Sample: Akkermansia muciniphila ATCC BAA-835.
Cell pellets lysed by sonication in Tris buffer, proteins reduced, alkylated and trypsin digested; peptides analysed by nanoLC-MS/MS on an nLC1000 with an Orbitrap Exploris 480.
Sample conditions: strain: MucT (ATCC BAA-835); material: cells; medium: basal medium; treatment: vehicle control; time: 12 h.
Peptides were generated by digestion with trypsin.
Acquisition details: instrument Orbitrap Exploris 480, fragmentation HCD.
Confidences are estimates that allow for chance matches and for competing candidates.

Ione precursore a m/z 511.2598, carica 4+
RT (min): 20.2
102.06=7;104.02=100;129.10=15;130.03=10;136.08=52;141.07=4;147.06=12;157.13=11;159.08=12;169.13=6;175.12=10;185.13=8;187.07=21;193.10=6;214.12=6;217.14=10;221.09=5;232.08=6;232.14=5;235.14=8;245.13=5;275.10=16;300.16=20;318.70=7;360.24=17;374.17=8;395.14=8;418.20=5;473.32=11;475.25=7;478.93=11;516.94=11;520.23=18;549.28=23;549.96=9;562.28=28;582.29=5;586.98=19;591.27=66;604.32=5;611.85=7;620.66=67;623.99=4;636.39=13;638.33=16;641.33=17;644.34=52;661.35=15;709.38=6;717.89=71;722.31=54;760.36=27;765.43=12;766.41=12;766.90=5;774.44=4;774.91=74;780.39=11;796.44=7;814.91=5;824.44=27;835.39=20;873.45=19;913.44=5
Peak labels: 175.12 y1 +R, 232.14 y2 +G, 360.24 y3 +K, 473.32 y4 +I, 636.39 y5 +Y, 318.70 y5++, 765.43 y6 +E, 611.85 y10++, 717.89 y12++ +PD, 478.93 y12+++, 774.91 y13++ +N, 516.94 y13+++, 824.44 y14++ +V, 549.96 y14+++, 604.32 y15+++ +Y, 232.08 b2 +C[Propionamide]G, 395.14 b3 +Y, 709.38 y12-NH3++, 147.06 a1, 102.06 E immonium, 136.08 Y immonium
Putative IDs:
- C[Propionamide]GYVNPDRTTVEYIKGR (confidence 0.75)
- other (confidence 0.25)